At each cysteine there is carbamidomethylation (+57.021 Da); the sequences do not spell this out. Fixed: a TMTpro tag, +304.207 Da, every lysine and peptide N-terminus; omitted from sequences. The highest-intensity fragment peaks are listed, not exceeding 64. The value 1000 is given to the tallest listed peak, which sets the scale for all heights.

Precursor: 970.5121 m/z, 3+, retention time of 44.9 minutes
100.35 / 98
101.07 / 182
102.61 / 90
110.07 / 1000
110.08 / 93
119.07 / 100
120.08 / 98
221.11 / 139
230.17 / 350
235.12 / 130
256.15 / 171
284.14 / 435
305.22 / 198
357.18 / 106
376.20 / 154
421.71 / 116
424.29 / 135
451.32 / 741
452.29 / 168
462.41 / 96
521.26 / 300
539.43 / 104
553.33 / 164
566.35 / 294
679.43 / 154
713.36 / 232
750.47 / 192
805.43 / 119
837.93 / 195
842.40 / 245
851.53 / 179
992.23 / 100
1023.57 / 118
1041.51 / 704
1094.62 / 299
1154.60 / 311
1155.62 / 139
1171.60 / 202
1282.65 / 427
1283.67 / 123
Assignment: FTCEQALQHPWIAGDTALDK
Confidence in the match: very strong
Monoisotopic mass: 2908.5039 Da
Backbone bonds with an ion: 14 of 19
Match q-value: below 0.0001
Source protein: Calcium/calmodulin-dependent protein kinase type 1 (Camk1, Q91YS8)
Residues: 265-284
Protein's organism: Mus musculus
Precursor neutral mass: 2908.514 Da
Ion assignments:
| m/z | ion |
|---|---|
| 101.07 | imm Q |
| 110.07 | imm H |
| 120.08 | imm F |
| 235.12 | int(HP) |
| 256.15 | int(PW-CO) |
| 284.14 | int(PW) |
| 305.22 | whole tag |
| 424.29 | a1 |
| 451.32 | y1 |
| 452.29 | b1 |
| 553.33 | b2 |
| 566.35 | y2 |
| 679.43 | y3 |
| 713.36 | b3 |
| 750.47 | y4 |
| 805.43 | y12-H2O 2+ |
| 842.40 | b4 |
| 851.53 | y5 |
| 1023.57 | y7 |
| 1041.51 | b6 |
| 1094.62 | y8 |
| 1154.60 | b7 |
| 1282.65 | b8 |

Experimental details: In terms of species, the sample is from Mus musculus. Sample details: material: medial prefrontal cortex. The sample was digested using trypsin. MS/MS acquired on Orbitrap Fusion Lumos.